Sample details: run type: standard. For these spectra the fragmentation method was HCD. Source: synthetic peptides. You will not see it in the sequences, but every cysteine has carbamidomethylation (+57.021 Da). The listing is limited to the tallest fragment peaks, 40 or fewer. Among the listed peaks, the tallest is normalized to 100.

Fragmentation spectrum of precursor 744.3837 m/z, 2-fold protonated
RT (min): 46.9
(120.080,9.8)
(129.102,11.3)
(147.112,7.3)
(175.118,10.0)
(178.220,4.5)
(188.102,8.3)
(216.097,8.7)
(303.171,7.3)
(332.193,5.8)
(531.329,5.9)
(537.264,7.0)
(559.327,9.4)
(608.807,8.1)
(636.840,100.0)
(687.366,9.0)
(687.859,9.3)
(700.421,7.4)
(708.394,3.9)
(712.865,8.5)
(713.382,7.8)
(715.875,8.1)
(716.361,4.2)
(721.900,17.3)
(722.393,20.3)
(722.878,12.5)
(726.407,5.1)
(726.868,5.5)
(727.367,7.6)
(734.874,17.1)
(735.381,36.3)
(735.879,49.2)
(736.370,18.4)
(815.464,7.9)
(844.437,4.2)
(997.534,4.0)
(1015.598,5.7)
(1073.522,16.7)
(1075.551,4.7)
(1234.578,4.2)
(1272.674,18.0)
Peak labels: y1-H2O 129.102, y1 147.112, a2 188.102, b2 216.097, y3 332.193, y11²⁺ 636.840, y6 687.366, prec-H2O²⁺ 735.381, prec-NH3²⁺ 735.879, y7 815.464, y9 1015.598, y11 1272.674
Candidate sequences: {"NTPCSIKNQLGQK": "99%"}
Elemental formula: C61H106N20O21S
Error: -2.3 ppm
Intensity explained: 52%
Backbone bonds with an ion: 6 of 12
Stretches of unproven order: N1-T2, P3-C4, S5-I6, N8-L10, G11-Q12